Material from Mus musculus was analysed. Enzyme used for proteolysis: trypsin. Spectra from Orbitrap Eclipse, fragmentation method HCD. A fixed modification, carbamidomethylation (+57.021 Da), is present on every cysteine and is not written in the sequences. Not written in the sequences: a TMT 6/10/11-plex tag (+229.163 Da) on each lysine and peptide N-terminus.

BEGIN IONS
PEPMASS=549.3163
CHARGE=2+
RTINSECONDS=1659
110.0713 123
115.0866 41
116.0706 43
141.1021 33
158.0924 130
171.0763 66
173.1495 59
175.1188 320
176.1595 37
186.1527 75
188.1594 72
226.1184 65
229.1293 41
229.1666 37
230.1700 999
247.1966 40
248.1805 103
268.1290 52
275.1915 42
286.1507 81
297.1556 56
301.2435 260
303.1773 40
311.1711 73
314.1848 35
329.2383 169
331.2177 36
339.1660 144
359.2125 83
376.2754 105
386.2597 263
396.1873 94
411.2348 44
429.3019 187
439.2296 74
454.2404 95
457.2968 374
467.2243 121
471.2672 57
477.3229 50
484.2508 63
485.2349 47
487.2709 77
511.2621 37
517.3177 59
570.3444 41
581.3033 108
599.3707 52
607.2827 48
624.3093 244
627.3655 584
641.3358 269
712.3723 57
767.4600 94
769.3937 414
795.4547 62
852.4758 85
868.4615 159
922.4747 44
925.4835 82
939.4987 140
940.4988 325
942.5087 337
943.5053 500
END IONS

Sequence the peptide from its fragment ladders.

With a charge of 2+, the precursor at m/z 549.3163 amounts to 1096.618 Da as a neutral molecule.

y ions, from the C-terminus, starting at water plus a proton (19.018):
y1 175.1188: +156.1010 = R
y? 303.1773: +128.0585 = a gap that could be Q, or A + G
y? 471.2672: +168.0899 = a gap that could be A + P
y? 641.3358: +170.0686 = an open gap
y? 712.3723: +71.0365 = A
y? 769.3937: +57.0214 = G
Spacing between the final y ion and MH+: 328.23 = V with the terminal +229.16

Here is the b series, read from the N-terminus and starting from a proton (1.007):
b1 329.2383: +328.2310 = V with the terminal +229.16
b2 386.2597: +57.0214 = G
b3 457.2968: +71.0371 = A
b4 570.3444: +113.0476 = P(+15.99)
b5 627.3655: +57.0211 = G
b7 795.4547: +168.0892 = a gap that could be A + P
b8 852.4758: +57.0211 = G
Between the last b ion and the whole peptide (MH+ - H2O): 227.14 = a gap that could be A + R, or L/I + N, or Q + V

From b 852.4758, y 175.1188 and the neutral mass: 71.04 = A

So far the sequence reads VGAP(ox)G<168.0892>GAR, with masses in place of the unread parts.

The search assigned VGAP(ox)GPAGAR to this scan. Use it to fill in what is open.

PA accounts for the 168.0892 gap (calc. 168.090).
The whole peptide comes to 1096.619 Da, against 1096.618 measured.

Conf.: strong, 90%
Annotated peaks:
158.09 → y1-NH3
171.08 → int. P(ox)G
175.12 → y1
226.12 → int. GPA
229.13 → y2-NH3
230.17 → intact tag
268.13 → int. P(ox)GP
286.15 → y3-NH3
297.16 → int. PAGA
301.24 → a1
303.18 → y3
329.24 → b1
339.17 → int. AP(ox)GP
386.26 → b2
396.19 → int. P(ox)GPAG
429.30 → a3
454.24 → y5-NH3
457.30 → b3
467.22 → int. P(ox)GPAGA
471.27 → y5
511.26 → y6-NH3
570.34 → b4
599.37 → a5
624.31 → y7-NH3
627.37 → b5
641.34 → y7
712.37 → y8
767.46 → a7
769.39 → y9
795.45 → b7
852.48 → b8